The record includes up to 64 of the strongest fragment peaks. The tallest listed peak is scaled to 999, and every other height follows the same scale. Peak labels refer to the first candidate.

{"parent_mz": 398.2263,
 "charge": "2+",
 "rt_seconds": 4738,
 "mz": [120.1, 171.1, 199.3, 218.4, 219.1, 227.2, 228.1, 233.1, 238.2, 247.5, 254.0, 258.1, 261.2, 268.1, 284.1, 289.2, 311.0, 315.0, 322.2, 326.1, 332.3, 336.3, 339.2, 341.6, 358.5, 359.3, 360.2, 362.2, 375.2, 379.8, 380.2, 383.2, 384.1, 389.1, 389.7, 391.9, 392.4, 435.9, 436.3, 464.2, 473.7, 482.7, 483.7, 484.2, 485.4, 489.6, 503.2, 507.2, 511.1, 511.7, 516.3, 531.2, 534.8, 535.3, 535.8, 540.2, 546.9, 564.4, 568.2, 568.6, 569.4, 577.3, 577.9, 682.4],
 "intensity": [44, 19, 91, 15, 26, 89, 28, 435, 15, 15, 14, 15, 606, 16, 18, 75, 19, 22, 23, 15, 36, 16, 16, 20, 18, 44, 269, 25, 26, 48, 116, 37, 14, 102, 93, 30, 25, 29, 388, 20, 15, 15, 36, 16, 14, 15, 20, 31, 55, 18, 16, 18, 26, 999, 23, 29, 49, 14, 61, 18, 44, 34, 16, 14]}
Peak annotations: [(120.1, "Imm-F"), (233.1, "a2+"), (261.2, "b2+"), (289.2, "y3+"), (332.3, "a3+"), (360.2, "b3+"), (389.1, "precursor-H2O++"), (436.3, "y4+"), (535.3, "y5+")]
Possible sequences:
* LFVFGGR 95%
Molecular formula: C39H58N10O8; Calculated monoisotopic mass: 794.4439 Da; Error: -7.4 ppm; Share of listed intensity explained: 65%; Bond coverage: 3 of 6; Neutral mass: 794.438 Da; Residues the ladder does not order: L1-F2, G5-R7

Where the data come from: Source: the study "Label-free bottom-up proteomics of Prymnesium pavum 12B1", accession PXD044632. The sample material stems from Prymnesium parvum. Bottom-up label-free proteomics of the haptophyte alga Prymnesium parvum strain 12B1, aimed at finding tryptic peptides that confirm expression of the putative giant PKZILLA polyketide synthase proteins. One cell pellet was digested and injected three times as technical replicates. Sample conditions: strain: 12B1; material: lyophilized cell pellet; extract: tryptic peptides (urea/SDS lysate). Digest: trypsin. Data were collected with CID fragmentation on Orbitrap Fusion. Fragments were measured at unit resolution, so match them within 0.5 m/z.